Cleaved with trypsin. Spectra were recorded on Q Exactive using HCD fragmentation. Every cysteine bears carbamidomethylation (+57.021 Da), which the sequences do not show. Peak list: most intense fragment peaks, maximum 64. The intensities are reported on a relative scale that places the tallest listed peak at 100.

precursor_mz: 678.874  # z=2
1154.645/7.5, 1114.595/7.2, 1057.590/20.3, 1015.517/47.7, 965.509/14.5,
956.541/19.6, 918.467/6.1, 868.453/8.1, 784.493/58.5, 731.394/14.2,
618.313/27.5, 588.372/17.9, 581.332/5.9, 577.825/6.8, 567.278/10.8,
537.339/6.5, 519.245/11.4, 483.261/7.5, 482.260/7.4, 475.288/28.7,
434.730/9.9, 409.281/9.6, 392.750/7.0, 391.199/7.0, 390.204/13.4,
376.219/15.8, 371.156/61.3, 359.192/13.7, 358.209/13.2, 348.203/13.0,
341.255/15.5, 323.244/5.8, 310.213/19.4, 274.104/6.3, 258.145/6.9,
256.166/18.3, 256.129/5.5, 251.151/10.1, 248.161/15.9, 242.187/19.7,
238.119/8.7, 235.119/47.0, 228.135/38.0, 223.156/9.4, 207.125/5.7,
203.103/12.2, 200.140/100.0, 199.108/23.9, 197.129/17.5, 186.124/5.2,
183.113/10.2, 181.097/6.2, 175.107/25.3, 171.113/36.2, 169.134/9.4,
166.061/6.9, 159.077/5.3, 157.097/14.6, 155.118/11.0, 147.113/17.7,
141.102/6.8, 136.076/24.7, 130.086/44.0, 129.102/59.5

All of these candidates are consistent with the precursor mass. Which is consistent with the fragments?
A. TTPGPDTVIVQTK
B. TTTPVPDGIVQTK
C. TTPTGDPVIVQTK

TTPTGDPVIVQTK, labeled C. b and y ions matched to peaks: 9 for A, 9 for B and 12 for C.

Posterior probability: 99%
What each peak is: {"int(PTGD)": 371.156, "y(1)-H2O": 129.102, "y(7)": 784.493, "y(1)-NH3": 130.086, "y(4)": 475.288, "a(2)": 175.107, "y(10)": 1057.590, "y(9)": 956.541, "int(PVI)": 310.213, "y(5)": 588.372, "y(1)": 147.113, "y(2)": 248.161, "y(3)": 376.219, "y(3)-NH3": 359.192, "y(3)-H2O": 358.209, "b(2)": 203.103, "int(PTGDPV)": 567.278, "int(PVIV)": 409.281, "int(PTG-H2O)": 238.119, "y(11)": 1154.645, "y(7)++": 392.750, "y(11)++": 577.825, "int(PVIVQ)": 537.339, "int(TGD)": 274.104, "int(PTG)": 256.129}
Another precursor seems to contribute: NIYPHIVENEK, charge 2, m/z 678.35; its peaks: b(2) 228.135, b(3) 391.199, y(4) 519.245, y(5) 618.313, y(6) 731.394, y(7) 868.453, y(8) 965.509